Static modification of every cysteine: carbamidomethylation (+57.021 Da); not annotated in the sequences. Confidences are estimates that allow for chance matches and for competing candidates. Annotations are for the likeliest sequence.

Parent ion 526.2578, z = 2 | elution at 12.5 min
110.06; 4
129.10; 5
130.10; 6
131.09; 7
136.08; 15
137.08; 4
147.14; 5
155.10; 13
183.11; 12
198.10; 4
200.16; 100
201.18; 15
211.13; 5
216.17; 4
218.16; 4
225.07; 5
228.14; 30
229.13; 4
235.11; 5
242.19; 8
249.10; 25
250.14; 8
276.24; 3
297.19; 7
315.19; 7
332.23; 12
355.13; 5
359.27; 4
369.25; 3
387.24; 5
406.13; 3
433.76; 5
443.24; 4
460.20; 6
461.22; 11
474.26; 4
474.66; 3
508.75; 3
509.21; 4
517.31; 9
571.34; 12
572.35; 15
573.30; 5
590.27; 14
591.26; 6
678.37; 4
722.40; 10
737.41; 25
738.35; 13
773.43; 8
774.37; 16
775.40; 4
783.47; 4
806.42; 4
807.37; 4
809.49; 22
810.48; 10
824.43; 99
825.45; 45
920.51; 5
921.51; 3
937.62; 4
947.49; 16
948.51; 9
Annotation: y1-H2O 129.10 | y1-NH3 130.10 | y1 147.14 | a2 200.16 | b2-NH3 211.13 | y2 218.16 | b2 228.14 | b3-H2O 297.19 | y3 332.23 | y6^2+ 369.25 | y4-H2O 443.24 | y4 461.22 | p-H2O^2+ 517.31 | y5-H2O 572.35 | y5 590.27 | b5 591.26 | y6 737.41 | y6 isotope 738.35 | y7-NH3 807.37 | y7 824.43 | y7 isotope 825.45 | y8-NH3 920.51 | y8-NH3 isotope 921.51 | y8 937.62
Likeliest peptide: NLSFEENAK
Conf.: firm, 99%
PTMs: none; Chemical formula: C45H70N12O17; Calculated mass: 1050.4982 Da; Precursor mass error: +2.7 ppm; Explained intensity: 58%; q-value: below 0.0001; Taxon: Nitrosopumilus maritimus; Measured neutral mass: 1050.501 Da; Residues the ladder does not order: none

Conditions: This one is from Nitrosopumilus maritimus SCM1. Conditions of this sample: strain: SCM1; material: whole cells; medium: trace metal clean medium with 1 mM ammonia. Protease used: trypsin. Recorded on Orbitrap Fusion. Expect fragment mass errors of up to 0.5 m/z.